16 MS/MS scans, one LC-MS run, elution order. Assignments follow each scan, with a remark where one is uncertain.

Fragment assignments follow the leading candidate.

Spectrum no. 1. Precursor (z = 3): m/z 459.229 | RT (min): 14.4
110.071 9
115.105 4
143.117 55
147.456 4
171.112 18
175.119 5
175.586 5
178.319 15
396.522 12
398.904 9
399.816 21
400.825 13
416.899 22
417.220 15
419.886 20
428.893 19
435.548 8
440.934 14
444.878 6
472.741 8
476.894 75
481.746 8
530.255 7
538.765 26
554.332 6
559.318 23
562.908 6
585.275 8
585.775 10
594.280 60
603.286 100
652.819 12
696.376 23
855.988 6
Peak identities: y1 +R (175.119); y5 (559.318); y6 +H (696.376); y7^2 +H (417.220); y8^2 +E (481.746); y9^2 +N (538.765); y10^2 +E (603.286); y11^2 +V (652.819); y11^3 (435.548); b2 +AV (171.112); y8-H2O^2 (472.741); y9-NH3^2 (530.255); y10-H2O^2 (594.280); a2 (143.117); Imm-H (110.071)
Proposed sequence: AVENEHHAEALR, secure
Calculated mass: 1374.6640 Da
Intensity explained: 58%
Protein match: DNA-directed RNA polymerase (FGENESH: predicted gene_13.228, A0A0K3CPA8)
Position in protein: 479-490
Protein's organism: Rhodotorula toruloides
Observed mass: 1374.665 Da

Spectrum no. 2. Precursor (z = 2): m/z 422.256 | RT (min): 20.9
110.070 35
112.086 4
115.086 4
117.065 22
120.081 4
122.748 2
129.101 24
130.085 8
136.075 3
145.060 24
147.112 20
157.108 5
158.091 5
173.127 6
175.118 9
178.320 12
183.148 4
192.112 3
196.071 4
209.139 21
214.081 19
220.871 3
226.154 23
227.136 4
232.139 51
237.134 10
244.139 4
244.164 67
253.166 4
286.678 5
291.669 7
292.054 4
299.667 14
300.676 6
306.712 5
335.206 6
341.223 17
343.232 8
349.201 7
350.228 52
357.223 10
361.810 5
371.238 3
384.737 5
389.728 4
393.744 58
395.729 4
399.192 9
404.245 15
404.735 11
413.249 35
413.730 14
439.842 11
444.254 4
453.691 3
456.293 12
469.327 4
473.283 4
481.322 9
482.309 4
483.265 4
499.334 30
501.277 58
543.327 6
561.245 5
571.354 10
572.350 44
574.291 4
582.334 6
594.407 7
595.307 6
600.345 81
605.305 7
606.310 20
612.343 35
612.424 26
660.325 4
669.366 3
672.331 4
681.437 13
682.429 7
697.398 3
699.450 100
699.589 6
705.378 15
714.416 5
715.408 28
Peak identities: y1 +K (147.112); y2 +P (244.164); y3 +V (343.232); y4 +R (499.334); y5 +I (612.424); y5^2 (306.712); y6 +S (699.450); y6^2 (350.228); y7^2 +S (393.744); b2 +GS (145.060); b5 +SIR (501.277); b6 +V (600.345); b6^2 (300.676); b7 +P (697.398); b7^2 (349.201); y1-H2O (129.101); y1-NH3 (130.085); y2-H2O (226.154); y2-NH3 (227.136); y4-H2O (481.322); y4-NH3 (482.309); y6-H2O (681.437); y6-NH3 (682.429); y6-H2O^2 (341.223); y7-H2O^2 (384.737); b3-H2O (214.081); b5-H2O (483.265); b6-H2O (582.334); b6-H2O^2 (291.669); a2 (117.065); a5 (473.283); a6 (572.350); precursor-H2O^2 (413.249); SIR internal (357.223); SSIR internal (444.254); SIRV internal (456.293); Imm-R-NH3 (112.086)
Proposed sequence: GSSIRVPK, probable
Calculated mass: 842.4974 Da
Intensity explained: 64%
Observed mass: 842.497 Da

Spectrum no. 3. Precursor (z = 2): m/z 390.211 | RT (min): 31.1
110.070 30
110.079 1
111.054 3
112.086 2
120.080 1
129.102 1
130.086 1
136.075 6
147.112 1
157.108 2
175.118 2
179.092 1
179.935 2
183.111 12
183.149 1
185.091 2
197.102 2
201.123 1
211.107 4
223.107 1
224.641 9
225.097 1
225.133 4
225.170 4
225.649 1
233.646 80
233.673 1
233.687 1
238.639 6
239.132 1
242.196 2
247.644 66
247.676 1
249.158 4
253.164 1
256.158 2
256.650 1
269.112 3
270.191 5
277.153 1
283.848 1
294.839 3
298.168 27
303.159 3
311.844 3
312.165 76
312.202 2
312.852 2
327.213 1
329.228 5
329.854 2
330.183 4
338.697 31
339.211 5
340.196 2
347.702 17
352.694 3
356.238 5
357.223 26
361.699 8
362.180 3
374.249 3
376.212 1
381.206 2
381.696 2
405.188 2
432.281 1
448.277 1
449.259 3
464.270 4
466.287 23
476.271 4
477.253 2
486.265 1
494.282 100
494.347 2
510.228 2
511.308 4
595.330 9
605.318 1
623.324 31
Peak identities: none
Proposed sequence: no peptide assigned
Observed mass: 778.407 Da

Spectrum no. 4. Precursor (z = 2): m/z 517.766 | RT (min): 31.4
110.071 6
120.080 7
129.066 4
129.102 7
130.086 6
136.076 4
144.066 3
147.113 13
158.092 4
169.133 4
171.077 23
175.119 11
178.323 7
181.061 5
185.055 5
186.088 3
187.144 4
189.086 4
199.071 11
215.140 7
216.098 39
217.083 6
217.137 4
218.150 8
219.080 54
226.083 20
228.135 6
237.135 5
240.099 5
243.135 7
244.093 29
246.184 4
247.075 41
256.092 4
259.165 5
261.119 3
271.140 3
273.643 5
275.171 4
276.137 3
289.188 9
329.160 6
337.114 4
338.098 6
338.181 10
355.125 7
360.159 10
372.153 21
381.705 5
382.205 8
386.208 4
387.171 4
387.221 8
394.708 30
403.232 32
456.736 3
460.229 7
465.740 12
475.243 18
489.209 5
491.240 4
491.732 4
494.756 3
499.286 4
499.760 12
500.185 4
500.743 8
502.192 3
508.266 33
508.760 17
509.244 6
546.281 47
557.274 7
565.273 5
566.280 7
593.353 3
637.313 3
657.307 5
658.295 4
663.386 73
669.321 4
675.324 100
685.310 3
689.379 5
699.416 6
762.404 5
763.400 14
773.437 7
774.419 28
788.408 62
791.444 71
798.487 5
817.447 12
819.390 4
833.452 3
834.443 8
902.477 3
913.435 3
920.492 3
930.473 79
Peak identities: none
Proposed sequence: no confident match
Observed mass: 1033.517 Da
A peptide near this m/z would explain some peaks: DMIEAHYR, 2+, precursor 517.74. Ions: y1 (175.119); b2 (247.075); y2 (338.181); b3 (360.159); y3 (475.243); y4 (546.281); y5 (675.324); y6 (788.408)

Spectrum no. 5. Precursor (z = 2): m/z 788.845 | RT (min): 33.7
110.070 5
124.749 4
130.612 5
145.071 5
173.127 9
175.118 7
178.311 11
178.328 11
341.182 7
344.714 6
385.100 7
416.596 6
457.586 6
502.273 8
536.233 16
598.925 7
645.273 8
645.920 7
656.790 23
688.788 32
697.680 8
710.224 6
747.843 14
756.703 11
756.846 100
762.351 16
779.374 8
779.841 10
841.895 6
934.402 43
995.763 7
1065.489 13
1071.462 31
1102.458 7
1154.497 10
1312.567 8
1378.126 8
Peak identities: none
Proposed sequence: no confident match
Observed mass: 1575.675 Da

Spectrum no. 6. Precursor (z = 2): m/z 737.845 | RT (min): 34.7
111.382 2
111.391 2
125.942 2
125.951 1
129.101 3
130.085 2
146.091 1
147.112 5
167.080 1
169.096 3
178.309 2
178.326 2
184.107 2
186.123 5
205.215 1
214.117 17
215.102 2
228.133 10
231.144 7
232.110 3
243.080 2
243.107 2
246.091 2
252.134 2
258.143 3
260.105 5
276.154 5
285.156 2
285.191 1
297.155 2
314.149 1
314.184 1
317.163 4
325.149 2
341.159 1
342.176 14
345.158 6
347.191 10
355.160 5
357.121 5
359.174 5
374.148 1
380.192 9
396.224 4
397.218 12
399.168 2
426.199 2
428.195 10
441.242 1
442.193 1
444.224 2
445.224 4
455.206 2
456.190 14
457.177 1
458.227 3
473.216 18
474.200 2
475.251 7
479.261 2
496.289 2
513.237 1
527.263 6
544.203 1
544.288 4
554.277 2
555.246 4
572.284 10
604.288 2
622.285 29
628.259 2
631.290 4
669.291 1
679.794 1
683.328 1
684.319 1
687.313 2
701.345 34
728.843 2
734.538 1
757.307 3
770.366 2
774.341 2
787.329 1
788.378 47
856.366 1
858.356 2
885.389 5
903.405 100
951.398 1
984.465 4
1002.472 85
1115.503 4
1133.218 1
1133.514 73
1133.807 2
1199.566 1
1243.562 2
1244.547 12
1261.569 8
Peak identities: y1 +K (147.112); y2 +E (276.154); y3 +A (347.191); y4 +Q (475.251); y5 +E (604.288); y6 +P (701.345); y7 +S (788.378); y8 +D (903.405); y9 +V (1002.472); y10 +M (1133.514); y11 +Q (1261.569); y11^2 (631.290); b3 +GGV (214.117); b4 +Q (342.176); b5 +M (473.216); b6 +V (572.284); b7 +D (687.313); b8 +S (774.341); y1-H2O (129.101); y1-NH3 (130.085); y2-H2O (258.143); y4-NH3 (458.227); y6-H2O (683.328); y6-NH3 (684.319); y7-H2O (770.366); y8-H2O (885.389); y9-H2O (984.465); y10-H2O (1115.503); y11-H2O (1243.562); y11-NH3 (1244.547); y11-H2O^2 (622.285); b4-NH3 (325.149); b5-H2O (455.206); b5-NH3 (456.190); b6-H2O (554.277); b8-NH3 (757.307); a3 (186.123); a5 (445.224); a6 (544.288); precursor-H2O^2 (728.843); VD internal (215.102); VQ internal (228.133); QM-CO internal (232.110); QM internal (260.105); GVQ internal (285.156); PEQ internal (355.160); VQM internal (359.174); PEQA internal (426.199); SPEQ internal (442.193); QMVD internal (474.200)
Proposed sequence: GGVQMVDSPEQAEK, secure
Calculated mass: 1473.6770 Da
Intensity explained: 82%
Observed mass: 1473.675 Da

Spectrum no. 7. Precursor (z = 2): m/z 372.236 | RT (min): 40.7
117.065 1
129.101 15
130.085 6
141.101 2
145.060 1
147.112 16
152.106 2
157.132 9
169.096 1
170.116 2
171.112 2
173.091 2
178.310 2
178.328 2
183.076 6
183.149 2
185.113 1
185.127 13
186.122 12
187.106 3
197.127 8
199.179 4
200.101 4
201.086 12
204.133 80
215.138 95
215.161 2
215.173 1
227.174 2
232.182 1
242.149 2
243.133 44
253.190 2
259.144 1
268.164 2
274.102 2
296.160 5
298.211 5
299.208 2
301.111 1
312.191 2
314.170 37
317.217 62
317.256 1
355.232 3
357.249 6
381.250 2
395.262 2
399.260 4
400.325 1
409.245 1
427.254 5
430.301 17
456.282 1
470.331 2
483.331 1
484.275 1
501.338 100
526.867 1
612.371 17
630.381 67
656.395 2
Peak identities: y1 +K (147.112); y2 +G (204.133); y3 +I (317.217); y4 +L (430.301); y5 +A (501.338); y6 +E (630.381); b2 +LE (243.133); b3 +A (314.170); b4 +L (427.254); y1-H2O (129.101); y1-NH3 (130.085); y2-H2O (186.122); y2-NH3 (187.106); y3-H2O (299.208); y6-H2O (612.371); b3-H2O (296.160); b4-H2O (409.245); a2 (215.138); a4 (399.260); AL-CO internal (157.132); IG internal (171.112); EA-CO internal (173.091); EA-H2O internal (183.076); AL internal (185.127); LI-CO internal (199.179); EA internal (201.086); LI internal (227.174); ALI internal (298.211); ALIG internal (355.232)
Proposed sequence: LEALIGK, probable
Calculated mass: 742.4589 Da
Intensity explained: 91%
Observed mass: 742.457 Da

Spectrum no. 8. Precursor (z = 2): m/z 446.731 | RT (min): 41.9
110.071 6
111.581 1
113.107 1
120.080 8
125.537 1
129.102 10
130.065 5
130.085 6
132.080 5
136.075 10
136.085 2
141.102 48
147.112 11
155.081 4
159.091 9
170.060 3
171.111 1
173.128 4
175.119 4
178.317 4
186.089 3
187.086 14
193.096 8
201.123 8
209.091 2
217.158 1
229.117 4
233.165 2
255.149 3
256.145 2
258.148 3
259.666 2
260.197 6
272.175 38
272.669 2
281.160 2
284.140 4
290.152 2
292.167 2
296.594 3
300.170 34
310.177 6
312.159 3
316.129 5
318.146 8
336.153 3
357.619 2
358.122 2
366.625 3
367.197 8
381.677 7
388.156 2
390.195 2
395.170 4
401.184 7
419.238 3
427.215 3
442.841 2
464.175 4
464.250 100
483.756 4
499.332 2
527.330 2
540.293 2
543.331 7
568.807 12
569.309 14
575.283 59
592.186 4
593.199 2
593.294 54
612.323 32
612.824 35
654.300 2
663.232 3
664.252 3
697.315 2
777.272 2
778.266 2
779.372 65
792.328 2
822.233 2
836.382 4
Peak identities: y1 +K (147.112); y2 +Y (310.177); y3 +G (367.197); y4 +P (464.250); y5 +E (593.294); y6 +W (779.372); b2 +LW (300.170); y1-H2O (129.102); y1-NH3 (130.085); y2-H2O (292.167); y5-H2O (575.283); y6-NH3^2 (381.677); a2 (272.175); PG internal (155.081); WE internal (316.129); PGY internal (318.146); Imm-Y (136.075); Imm-W (159.091)
Proposed sequence: LWEPGYK, probable
Calculated mass: 891.4491 Da
Intensity explained: 56%
Observed mass: 891.447 Da

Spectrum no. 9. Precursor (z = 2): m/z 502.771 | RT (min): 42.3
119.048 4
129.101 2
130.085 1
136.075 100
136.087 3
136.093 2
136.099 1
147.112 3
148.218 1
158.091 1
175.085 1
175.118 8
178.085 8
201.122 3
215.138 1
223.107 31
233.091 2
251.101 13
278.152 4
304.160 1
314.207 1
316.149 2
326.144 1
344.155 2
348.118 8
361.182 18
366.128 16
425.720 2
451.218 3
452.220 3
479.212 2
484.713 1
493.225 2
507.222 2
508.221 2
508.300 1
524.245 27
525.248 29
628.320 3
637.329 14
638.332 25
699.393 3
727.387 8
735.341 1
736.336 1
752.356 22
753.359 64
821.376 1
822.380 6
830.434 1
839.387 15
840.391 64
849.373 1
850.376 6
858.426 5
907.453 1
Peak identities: y1 +K (147.112); y2 +M (278.152); b5 (628.320); b6 +V (727.387); b7 +M (858.426); y1-H2O (129.101); y1-NH3 (130.085); a6 (699.393); a7 (830.434)
Proposed sequence: GRDIWVMK, outside chance
Observed mass: 1003.527 Da

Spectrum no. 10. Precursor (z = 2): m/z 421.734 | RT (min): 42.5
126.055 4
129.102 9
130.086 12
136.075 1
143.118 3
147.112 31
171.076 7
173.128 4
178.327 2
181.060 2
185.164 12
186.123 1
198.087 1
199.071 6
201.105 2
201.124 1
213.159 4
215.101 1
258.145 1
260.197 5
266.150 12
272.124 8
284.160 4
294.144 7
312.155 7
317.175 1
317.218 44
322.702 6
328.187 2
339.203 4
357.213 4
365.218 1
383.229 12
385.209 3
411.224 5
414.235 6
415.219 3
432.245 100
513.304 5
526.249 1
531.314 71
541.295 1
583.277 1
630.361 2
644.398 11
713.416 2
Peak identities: none
Proposed sequence: unassigned
Observed mass: 841.453 Da

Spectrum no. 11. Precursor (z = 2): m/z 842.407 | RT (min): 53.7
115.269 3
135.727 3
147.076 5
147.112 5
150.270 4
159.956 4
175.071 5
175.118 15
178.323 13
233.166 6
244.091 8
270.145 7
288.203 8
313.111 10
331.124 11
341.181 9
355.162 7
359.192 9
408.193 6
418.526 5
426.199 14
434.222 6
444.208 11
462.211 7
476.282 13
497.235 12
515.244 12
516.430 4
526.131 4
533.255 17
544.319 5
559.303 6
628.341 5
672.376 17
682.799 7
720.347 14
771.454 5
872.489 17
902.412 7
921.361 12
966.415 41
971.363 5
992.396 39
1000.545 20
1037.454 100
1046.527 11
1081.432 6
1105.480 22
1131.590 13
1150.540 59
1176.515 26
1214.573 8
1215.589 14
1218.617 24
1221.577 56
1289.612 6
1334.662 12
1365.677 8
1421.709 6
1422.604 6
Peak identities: y1 +R (175.118); y2 +I (288.203); y4 +QQ (544.319); y5 +Q (672.376); y6 +V (771.454); y7 +T (872.489); y8 +Q (1000.545); y9 +M (1131.590); y10 +S (1218.617); y11 +F (1365.677)
Proposed sequence: GSSSFSMQTVQQQIR, secure
Calculated mass: 1682.8046 Da
Intensity explained: 16%
Observed mass: 1682.799 Da

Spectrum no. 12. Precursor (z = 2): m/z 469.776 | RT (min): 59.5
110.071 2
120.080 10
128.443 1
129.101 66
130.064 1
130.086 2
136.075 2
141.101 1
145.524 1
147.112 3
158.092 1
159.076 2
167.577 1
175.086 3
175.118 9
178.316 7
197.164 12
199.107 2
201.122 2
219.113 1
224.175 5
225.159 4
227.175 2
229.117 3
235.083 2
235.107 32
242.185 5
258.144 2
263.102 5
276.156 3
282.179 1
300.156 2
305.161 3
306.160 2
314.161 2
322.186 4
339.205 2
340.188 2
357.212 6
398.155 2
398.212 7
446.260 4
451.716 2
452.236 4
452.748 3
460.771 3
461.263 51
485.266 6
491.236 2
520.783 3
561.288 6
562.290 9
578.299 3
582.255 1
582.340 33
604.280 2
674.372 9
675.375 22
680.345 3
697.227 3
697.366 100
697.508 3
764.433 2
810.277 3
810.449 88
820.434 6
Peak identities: y1 +R (175.118); y2 +F (322.186); y4 +IF (582.340); y5 +D (697.366); y6 +L (810.449); b2 +KL (242.185); b3 +D (357.212); b6 +IFF (764.433); y1-NH3 (158.092); y2-NH3 (305.161); y5-NH3 (680.345); b2-H2O (224.175); b2-NH3 (225.159); b3-H2O (339.205); b3-NH3 (340.188); precursor-H2O^2 (460.771); precursor-NH3^2 (461.263); LD-CO internal (201.122); LD internal (229.117); Imm-F (120.080)
Proposed sequence: KLDIFFR, probable
Calculated mass: 937.5385 Da
Intensity explained: 56%
Observed mass: 937.537 Da

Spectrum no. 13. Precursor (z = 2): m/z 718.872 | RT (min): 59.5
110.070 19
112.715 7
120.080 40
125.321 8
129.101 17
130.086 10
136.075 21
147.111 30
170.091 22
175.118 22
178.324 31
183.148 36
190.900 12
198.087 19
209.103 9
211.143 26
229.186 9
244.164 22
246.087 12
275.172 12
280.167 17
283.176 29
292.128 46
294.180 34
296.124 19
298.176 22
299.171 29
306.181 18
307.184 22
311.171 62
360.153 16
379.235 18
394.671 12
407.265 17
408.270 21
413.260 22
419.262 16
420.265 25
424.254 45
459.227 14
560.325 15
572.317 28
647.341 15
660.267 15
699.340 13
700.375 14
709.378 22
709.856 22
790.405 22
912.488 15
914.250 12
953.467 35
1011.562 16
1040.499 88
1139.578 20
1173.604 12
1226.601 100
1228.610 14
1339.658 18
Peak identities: none
Proposed sequence: none found
Observed mass: 1435.729 Da

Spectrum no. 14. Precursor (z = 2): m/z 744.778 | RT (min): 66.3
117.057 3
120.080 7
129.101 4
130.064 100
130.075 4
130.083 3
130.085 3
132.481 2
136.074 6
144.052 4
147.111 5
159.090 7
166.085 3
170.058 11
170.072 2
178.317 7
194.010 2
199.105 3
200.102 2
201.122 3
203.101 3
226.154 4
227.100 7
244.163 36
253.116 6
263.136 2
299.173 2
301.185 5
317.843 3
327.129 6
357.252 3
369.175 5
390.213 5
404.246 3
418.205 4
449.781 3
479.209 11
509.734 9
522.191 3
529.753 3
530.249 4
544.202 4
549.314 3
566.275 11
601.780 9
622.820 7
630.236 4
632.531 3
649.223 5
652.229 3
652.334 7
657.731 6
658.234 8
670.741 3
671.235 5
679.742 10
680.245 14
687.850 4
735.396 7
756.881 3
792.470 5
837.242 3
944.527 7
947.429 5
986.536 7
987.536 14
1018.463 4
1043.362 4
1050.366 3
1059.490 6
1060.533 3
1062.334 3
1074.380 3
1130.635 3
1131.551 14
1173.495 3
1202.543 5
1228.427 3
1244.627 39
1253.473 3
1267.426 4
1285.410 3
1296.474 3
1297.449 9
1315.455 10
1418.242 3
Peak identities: none
Proposed sequence: no reliable match
Observed mass: 1487.541 Da

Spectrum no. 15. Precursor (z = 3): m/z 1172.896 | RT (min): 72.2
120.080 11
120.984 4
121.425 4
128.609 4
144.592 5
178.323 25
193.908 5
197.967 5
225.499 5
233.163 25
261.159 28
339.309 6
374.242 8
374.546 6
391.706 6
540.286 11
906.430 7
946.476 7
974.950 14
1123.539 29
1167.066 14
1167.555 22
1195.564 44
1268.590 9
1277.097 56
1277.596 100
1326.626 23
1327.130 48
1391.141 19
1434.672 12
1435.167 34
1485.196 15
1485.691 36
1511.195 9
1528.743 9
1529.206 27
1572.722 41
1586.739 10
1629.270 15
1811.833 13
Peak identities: y5 (540.286); y14 (1586.739); y16 +PQ (1811.833); y16^2 (906.430); y17^2 +H (974.950); y20^2 +PTV (1123.539); y21^2 +S (1167.066); y22^2 +G (1195.564); y23^2 +Y (1277.097); y24^2 +V (1326.626); y25^2 +E (1391.141); y26^2 +S (1434.672); y27^2 +T (1485.196); b2 +FL (261.159); b3 +L (374.242); y23-NH3^2 (1268.590); b9-H2O (946.476); b28-H2O^2 (1528.743); b28-NH3^2 (1529.206); a2 (233.163); Imm-F (120.080); y23^2+i (1277.596); y24^2+i (1327.130); y26^2+i (1435.167); y27^2+i (1485.691)
Proposed sequence: FLLSSTSEVYGSPTVHPQPESYWGNVNPNGPR, probable
Calculated mass: 3515.6746 Da
Intensity explained: 79%
Observed mass: 3515.666 Da

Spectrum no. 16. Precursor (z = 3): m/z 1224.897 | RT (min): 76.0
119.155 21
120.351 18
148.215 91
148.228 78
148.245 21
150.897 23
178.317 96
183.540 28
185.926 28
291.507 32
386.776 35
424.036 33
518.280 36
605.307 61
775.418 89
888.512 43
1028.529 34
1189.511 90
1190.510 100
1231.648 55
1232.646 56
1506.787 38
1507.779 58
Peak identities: y4 (518.280); y5 +S (605.307); y7 +GL (775.418); y8 +L (888.512); y11 +SQQ (1231.648); y13 +FQ (1506.787); b11 (1189.511); b11+i (1190.510); y11+i (1232.646); y13+i (1507.779)
Proposed sequence: ASDSGVFEHQMPGGQYTNLM(ox)FQSQQLGLSGQWK, uncertain
Observed mass: 3671.669 Da

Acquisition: The study covers Yarrowia lipolytica and Rhodotorula toruloides. Experimental condition: strain: IFO0880; material: cells; method: label-free data-dependent acquisition, Orbitrap Fusion Lumos. The protease here was trypsin. Fragment ions were generated by HCD.